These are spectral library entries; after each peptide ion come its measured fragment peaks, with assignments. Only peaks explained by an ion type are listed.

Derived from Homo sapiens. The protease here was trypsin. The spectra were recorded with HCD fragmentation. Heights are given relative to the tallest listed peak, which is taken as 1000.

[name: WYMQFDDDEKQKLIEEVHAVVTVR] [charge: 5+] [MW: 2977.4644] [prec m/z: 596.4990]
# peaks
104.053:285 M immonium
110.071:383 H immonium
120.080:681 F immonium
136.075:228 Y immonium
159.091:1000 W immonium
175.118:150 y1
260.105:345 internal-MQ
322.153:584 a2
350.149:149 b2
375.234:166 y3
391.235:308 y7++
474.301:423 y4
569.811:220 y10++
573.370:372 y5
592.220:175 b4-NH3
593.090:159 parent-NH3^5
593.296:256 parent-NH3^5 isotope
626.353:294 y11++
644.407:440 y6
703.380:259 y18+++
741.723:301 y19+++
781.468:288 y7
790.745:463 y20+++
833.429:144 y21+++
Probability: 99%

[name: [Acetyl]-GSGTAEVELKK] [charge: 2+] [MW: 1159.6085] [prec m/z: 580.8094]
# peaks
129.102:770 y1-H2O
130.086:321 y1-NH3
147.112:462 y1
159.075:373 a2
169.060:354 b2-H2O
187.071:250 b2
226.081:225 b3-H2O
244.090:160 b3
275.205:228 y2
327.126:172 b4-H2O
345.139:196 b4
388.289:209 y3
487.776:284 y9++
517.331:203 y4
522.289:166 y10-H2O++
531.293:209 y10++
571.802:980 parent-H2O++
616.400:349 y5
745.442:579 y6
816.479:1000 y7
974.547:967 y9
Probability: 99%